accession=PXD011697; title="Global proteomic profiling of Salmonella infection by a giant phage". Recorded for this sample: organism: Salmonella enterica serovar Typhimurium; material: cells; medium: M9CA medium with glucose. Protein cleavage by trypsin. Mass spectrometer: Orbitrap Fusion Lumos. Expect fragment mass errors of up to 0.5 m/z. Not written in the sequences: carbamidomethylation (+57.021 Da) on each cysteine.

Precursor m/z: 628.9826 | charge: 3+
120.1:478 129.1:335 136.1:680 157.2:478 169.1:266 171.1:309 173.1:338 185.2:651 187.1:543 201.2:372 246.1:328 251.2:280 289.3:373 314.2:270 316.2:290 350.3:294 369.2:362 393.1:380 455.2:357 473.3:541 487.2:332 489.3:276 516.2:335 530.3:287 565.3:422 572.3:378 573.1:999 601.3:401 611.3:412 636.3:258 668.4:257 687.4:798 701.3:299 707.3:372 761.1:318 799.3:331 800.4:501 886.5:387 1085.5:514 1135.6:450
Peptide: LGVSTHDDMEIDVALAAK
Confidence: fairly confident
Close rivals: nothing close
PTMs: none; Elemental formula: C80H133N21O29S; Precursor error: -2.1 ppm; Matched intensity: 26%; Neutral mass: 1883.926 Da; Stretches of unproven order: V3-E10, A14-L15, A16-K18
Ions assigned:
289.3 → y3
473.3 → y5
572.3 → y6
687.4 → y7
800.4 → y8
886.5 → y17²⁺
171.1 → b2
1085.5 → b10
455.2 → y5-H2O